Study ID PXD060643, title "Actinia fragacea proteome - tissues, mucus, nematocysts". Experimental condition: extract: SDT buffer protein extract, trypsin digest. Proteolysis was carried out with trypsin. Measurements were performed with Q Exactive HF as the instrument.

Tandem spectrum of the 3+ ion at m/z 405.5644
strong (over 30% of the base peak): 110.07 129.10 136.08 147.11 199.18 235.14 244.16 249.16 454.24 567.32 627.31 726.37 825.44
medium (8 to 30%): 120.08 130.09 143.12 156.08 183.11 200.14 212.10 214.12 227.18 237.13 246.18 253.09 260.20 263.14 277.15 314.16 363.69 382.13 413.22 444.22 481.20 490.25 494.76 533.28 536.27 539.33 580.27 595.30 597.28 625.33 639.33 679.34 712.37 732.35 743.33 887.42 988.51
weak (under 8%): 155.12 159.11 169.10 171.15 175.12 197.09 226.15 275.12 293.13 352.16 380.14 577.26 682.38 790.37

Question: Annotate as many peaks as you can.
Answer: 147.11 [y(1)], 246.18 [y(2)], 490.25 [y(4)], 627.31 [y(5)], 314.16 [y(5)^2], 726.37 [y(6)], 363.69 [y(6)^2], 825.44 [y(7)], 413.22 [y(7)^2], 988.51 [y(8)], 494.76 [y(8)^2], 227.18 [b(2)], 129.10 [y(1)-18], 130.09 [y(1)-17], 199.18 [a(2)], 235.14 [int(YV-28)], 237.13 [int(VH)], 249.16 [int(IY-28)], 253.09 [int(HD)], 263.14 [int(YV)], 277.15 [int(IY)], 352.16 [int(VHD)], 382.13 [int(HDE)], 481.20 [int(VHDE)], 110.07 [immonium H], 136.08 [immonium Y]

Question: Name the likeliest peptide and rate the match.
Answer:
1. IIYVVHDEVK, probability 99%

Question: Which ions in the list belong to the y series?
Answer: y1, y2, y4, y5, y6, y7 and y8.

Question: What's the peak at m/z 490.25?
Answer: The ion y(4) accounts for m/z 490.25: the last 4 residues (DEVK), charge 1+.

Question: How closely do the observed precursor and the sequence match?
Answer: Expected m/z 405.5642; deviation +0.6 ppm.

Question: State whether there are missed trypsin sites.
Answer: Zero.